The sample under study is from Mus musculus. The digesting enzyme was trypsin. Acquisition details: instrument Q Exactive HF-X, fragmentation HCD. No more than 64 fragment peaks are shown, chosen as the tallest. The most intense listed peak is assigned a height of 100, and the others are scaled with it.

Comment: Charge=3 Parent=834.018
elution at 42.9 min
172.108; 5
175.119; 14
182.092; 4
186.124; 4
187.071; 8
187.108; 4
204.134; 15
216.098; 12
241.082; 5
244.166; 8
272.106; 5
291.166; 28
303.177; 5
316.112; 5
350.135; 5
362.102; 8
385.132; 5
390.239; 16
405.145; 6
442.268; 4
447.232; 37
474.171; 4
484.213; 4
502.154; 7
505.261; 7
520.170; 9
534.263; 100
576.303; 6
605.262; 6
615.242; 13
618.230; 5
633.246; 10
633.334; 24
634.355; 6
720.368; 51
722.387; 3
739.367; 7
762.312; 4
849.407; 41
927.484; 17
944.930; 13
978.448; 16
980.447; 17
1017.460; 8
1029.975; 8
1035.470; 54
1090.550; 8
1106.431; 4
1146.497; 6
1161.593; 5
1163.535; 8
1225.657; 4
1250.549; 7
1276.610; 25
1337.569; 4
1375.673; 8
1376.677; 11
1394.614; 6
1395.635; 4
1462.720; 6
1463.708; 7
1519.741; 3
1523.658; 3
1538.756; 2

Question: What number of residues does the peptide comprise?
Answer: It contains 24 residues.

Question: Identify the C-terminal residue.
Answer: Arginine, R.

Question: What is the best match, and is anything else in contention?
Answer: GTMDDISQEEGSSQGEESVSGSQR [0.99]

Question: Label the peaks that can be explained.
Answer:
175.119: y(1)
187.071: internal EG
187.108: internal SV
216.098: internal SQ
272.106: b(3)-H2O
303.177: y(2)
316.112: internal EEG
362.102: internal MDD
405.145: b(4)
447.232: y(4)
502.154: b(5)-H2O
520.170: b(5)
534.263: y(5)
615.242: b(6)-H2O
633.334: y(6)
720.368: y(7)
849.407: y(8)
978.448: y(9)
1017.460: y(10)-H2O
1035.470: y(10)
1106.431: b(10)
1146.497: y(11)-NH3
1163.535: y(11)
1250.549: y(12)
1394.614: y(14)
1523.658: y(15)
Probable co-eluting peptide: NRVQNMALYADVSGK/2 at m/z 833.42, with y(2) 204.134, y(3) 291.166, y(5) 505.261, y(6) 576.303, y(7) 739.367, b(8) 927.484, b(9) 1090.550, b(11) 1276.610, b(12) 1375.673, b(13) 1462.720, b(14) 1519.741